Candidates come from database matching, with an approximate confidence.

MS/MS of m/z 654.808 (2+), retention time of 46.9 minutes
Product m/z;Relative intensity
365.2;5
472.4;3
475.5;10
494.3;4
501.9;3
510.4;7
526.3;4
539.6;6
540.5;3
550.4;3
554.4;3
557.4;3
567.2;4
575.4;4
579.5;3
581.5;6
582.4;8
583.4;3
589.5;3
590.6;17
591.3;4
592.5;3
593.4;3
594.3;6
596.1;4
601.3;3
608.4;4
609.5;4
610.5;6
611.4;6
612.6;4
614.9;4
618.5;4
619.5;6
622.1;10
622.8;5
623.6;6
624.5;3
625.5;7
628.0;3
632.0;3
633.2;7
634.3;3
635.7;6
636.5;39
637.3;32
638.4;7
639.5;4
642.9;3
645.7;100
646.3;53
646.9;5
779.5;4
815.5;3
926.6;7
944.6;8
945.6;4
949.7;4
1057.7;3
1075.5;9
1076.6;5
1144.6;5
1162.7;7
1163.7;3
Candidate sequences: {"ETEGLRQ[Deamidated]EMSK": 0.90}
Mods: deamidation on Q7 | Elemental formula: C52H89N15O22S | Theoretical neutral mass: 1307.6027 Da | Matched intensity: 38% | Protein's organism: Homo sapiens | Order not fixed by the main ion series: T2-E3, G4-L5, S10-K11
Interpreted peaks: 365.2 -> y3 | 475.5 -> y8²⁺ | 494.3 -> y4 | 590.6 -> y10²⁺ | 623.6 -> y5 | 624.5 -> y5+i | 645.7 -> precursor-H2O²⁺ | 779.5 -> y6 | 815.5 -> b7 | 926.6 -> b8-H2O | 944.6 -> b8 | 945.6 -> b8+i | 949.7 -> y8 | 1057.7 -> b9-H2O | 1075.5 -> b9 | 1076.6 -> b9+i | 1144.6 -> b10-H2O

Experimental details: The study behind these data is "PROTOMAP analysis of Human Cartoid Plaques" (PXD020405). Source species: Homo sapiens. Recorded for this sample: material: carotid atherosclerotic plaque tissue; clinical group: carotid atherosclerosis; method: SDS-PAGE in-gel tryptic digest, label-free LC-MS/MS; fraction: gel band 4. The proteins underwent trypsin digestion. These are CID spectra. Fragment m/z values are accurate only to about 0.5.